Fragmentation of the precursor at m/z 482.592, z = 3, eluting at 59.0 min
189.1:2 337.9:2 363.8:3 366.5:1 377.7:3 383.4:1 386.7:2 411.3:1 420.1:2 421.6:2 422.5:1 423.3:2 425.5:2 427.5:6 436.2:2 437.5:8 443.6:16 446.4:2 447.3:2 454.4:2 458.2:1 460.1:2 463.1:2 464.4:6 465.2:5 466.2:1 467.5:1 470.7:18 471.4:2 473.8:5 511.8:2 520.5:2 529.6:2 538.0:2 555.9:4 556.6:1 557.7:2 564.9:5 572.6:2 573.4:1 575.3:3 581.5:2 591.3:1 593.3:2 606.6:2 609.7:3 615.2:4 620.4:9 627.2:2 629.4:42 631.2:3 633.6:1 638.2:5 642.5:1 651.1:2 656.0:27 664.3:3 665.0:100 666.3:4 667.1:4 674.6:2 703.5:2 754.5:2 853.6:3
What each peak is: 189.1 is y2 +AV; 575.3 is y6; 564.9 is b10²⁺; 629.4 is b11²⁺ +E; 665.0 is b12²⁺ +A; 470.7 is b8-H2O²⁺; 620.4 is b11-H2O²⁺; 656.0 is b12-H2O²⁺
First choice: EFREPIVSVAEAV
Assignment confidence: very strong
Formula: C65H104N16O21 | Monoisotopic mass: 1444.7562 Da | Intensity explained: 57% | Bonds covered: 4 of 12 | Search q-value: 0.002 | Measured neutral mass: 1444.754 Da | Stretches of unproven order: E1-V7, S8-A10

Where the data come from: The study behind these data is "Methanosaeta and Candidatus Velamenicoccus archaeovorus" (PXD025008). Metaproteomics of a methanogenic limonene-degrading enrichment culture containing Methanosaeta and the Omnitrophica (OP3) epibiont Candidatus Velamenicoccus archaeovorus, to study its predatory metabolism. Two replicate cultures were split by differential centrifugation into three cell fractions (10kS cells, 100S aggregates, 100S cells), each separated by SDS-PAGE into 10 gel slices. Conditions of this sample: run type: fraction series; organism: Methanosaeta and Candidatus Velamenicoccus archaeovorus (enrichment culture); material: cells; medium: methanogenic medium with limonene as carbon source; fraction: gel slice 10. Digestion protease: trypsin. These are CID spectra acquired on LTQ Orbitrap Velos. Low-resolution MS/MS; allow 0.5 m/z on fragment masses.